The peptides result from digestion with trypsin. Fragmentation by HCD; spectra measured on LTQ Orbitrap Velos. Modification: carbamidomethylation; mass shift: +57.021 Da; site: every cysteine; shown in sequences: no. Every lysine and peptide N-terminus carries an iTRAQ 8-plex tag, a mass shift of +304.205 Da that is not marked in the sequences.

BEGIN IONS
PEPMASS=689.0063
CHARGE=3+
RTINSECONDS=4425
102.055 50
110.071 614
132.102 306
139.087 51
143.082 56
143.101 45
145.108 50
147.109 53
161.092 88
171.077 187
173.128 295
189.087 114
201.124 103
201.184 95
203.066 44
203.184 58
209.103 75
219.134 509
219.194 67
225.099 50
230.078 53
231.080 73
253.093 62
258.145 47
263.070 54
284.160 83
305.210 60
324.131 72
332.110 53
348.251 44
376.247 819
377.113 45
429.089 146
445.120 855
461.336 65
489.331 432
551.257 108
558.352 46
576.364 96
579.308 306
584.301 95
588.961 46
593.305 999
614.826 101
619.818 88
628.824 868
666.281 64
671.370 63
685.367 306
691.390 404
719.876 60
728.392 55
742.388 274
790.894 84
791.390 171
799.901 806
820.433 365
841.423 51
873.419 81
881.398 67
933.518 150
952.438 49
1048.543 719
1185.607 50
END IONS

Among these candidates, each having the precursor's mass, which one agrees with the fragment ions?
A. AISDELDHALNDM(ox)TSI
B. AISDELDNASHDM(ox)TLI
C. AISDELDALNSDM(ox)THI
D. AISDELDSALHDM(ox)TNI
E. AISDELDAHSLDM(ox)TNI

Candidate A, AISDELDHALNDM(ox)TSI. b and y ions that find a matching peak: 16 for A, 8 for B, 8 for C, 8 for D and 9 for E.

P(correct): 99%
Explained peaks: {"b(8)++": 593.305, "b(9)++": 628.824, "b(1)": 376.247, "b(12)++": 799.901, "b(7)": 1048.543, "immonium H": 110.071, "y(2)": 219.134, "b(2)": 489.331, "b(4)": 691.390, "b(5)": 820.433, "y(1)": 132.102, "b(10)++": 685.367, "b(11)++": 742.388, "int TS-H2O": 171.077, "b(6)": 933.518, "int TS": 189.087, "y(2)-H2O": 201.124, "b(3)": 576.364, "b(8)-H2O++": 584.301, "b(9)-H2O++": 619.818, "int TS-CO": 161.092, "b(12)-H2O++": 790.894, "b(13)++": 873.419, "int HA": 209.103, "int DHA": 324.131, "a(2)": 461.336, "int DH": 253.093, "cleaved tag": 305.210, "int DM(ox)": 263.070, "int SDE": 332.110, "int ND": 230.078, "int DH-CO": 225.099, "b(8)": 1185.607, "immonium E": 102.055, "b(3)-H2O": 558.352, "int NDM(ox)": 377.113, "int SD": 203.066, "a(1)": 348.251}